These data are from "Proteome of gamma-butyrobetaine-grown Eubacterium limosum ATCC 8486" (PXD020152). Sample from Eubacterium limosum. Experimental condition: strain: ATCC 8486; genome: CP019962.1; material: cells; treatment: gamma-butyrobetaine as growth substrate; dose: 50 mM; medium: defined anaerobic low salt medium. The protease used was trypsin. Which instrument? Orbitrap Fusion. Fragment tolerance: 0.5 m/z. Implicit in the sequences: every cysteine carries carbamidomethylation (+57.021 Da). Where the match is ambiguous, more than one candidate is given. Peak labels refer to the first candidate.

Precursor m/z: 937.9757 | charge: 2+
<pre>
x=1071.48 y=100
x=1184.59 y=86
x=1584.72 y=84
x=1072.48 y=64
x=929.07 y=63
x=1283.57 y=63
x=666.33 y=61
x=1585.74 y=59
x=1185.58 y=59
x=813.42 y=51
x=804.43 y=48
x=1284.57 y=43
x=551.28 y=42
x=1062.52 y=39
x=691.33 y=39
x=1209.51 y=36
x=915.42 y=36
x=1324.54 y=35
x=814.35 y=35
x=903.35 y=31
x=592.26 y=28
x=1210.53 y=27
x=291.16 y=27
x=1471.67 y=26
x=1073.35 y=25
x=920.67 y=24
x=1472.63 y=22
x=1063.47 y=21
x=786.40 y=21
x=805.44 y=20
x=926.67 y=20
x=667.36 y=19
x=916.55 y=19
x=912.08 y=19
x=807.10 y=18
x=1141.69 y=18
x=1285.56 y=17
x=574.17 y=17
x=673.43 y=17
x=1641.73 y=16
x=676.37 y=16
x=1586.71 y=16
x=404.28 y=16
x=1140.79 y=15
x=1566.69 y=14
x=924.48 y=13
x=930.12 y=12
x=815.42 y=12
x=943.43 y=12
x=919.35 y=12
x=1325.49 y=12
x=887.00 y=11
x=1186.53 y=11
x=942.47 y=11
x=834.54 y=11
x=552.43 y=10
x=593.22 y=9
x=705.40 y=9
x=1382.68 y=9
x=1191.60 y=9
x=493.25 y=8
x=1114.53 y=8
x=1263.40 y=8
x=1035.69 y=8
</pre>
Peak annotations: y(3) +GSK = 291.16, y(4) +I = 404.28, y(5) +F = 551.28, y(6) +D = 666.33, y(7) +F = 813.42, y(8) +E = 942.47, y(9) +E = 1071.48, y(10) +L = 1184.59, y(11) +V = 1283.57, y(12) +V = 1382.68, y(14)++ +TE = 807.10, b(4) = 493.25, b(5) +V = 592.26, b(6) +V = 691.33, b(7) +L = 804.43, b(9) +EE = 1062.52, b(10) +F = 1209.51, b(11) +D = 1324.54, b(12) +F = 1471.67, b(13) +I = 1584.72, b(14) +G = 1641.73, y(8)-H2O = 924.48, b(5)-H2O = 574.17, b(6)-H2O = 673.43, b(7)-H2O = 786.40, b(8)-H2O = 915.42, b(10)-H2O = 1191.60, b(13)-H2O = 1566.69, p-H2O++ = 929.07, y(5) iso1 = 552.43, b(5) iso1 = 593.22, y(6) iso1 = 667.36, b(7) iso1 = 805.44, y(7) iso1 = 814.35, b(8)-H2O iso1 = 916.55, b(9) iso1 = 1063.47, y(9) iso1 = 1072.48, y(10) iso1 = 1185.58, b(10) iso1 = 1210.53, y(11) iso1 = 1284.57, b(11) iso1 = 1325.49, b(12) iso1 = 1472.63, b(13) iso1 = 1585.74
Call: YVTEVVLEEFDFIGSK (prob. 0.99)
Modified residues: none; Elemental formula: C88H131N17O28; Mass error: +1.0 ppm; Share of listed intensity explained: 82%; Backbone bonds with an ion: 12 of 15; From protein: Single-stranded DNA-binding protein (ssb, A0AAC9W251); Location: 89-104; Organism: Eubacterium limosum; Neutral mass: 1873.937 Da; Order not fixed by the main ion series: Y1-V2, T3-E4, S15-K16